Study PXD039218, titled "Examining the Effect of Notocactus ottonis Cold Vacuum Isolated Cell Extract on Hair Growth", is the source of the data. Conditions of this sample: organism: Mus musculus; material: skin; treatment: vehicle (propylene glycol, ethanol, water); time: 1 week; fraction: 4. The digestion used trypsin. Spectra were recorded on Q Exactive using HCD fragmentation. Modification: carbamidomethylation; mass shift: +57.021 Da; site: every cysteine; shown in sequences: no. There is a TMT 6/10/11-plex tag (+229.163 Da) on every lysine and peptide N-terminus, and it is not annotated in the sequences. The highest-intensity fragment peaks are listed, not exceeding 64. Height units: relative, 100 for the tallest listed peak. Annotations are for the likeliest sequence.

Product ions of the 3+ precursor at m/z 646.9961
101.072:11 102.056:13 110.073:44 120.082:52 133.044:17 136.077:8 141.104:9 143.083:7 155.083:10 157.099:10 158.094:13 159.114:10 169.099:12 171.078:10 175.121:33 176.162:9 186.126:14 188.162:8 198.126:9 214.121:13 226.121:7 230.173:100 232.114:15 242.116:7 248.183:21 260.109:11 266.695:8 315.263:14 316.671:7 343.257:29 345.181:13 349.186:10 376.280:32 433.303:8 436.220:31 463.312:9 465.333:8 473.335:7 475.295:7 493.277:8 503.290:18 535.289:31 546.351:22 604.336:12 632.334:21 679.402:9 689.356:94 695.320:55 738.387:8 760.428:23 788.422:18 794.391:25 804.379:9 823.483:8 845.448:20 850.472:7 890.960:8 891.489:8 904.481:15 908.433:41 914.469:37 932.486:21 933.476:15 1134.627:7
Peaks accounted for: 175.121 -> y1; 349.186 -> y3; 436.220 -> y4; 535.289 -> y5; 695.320 -> y6; 794.391 -> y7; 908.433 -> y8; 343.257 -> b1; 503.290 -> b2; 632.334 -> b3; 689.356 -> b4; 788.422 -> b5; 845.448 -> b6; 932.486 -> b7; 158.094 -> y1-NH3; 914.469 -> b7-H2O; 315.263 -> a1; 475.295 -> a2; 604.336 -> a3; 760.428 -> a5; 904.481 -> a7; 157.099 -> internal GV; 186.126 -> internal VN-CO; 214.121 -> internal VN; 232.114 -> internal VC-CO; 260.109 -> internal VC; 102.056 -> imm(E); 133.044 -> imm(C(cam)); 230.173 -> tag ion
Possible sequences:
- LCEGVGSVNVCVSSSR: confident
Mods: only the fixed ones; Error: +8.4 ppm; Intensity explained: 63%; Bond coverage: 14 of 15; Order not shown by the fragments: none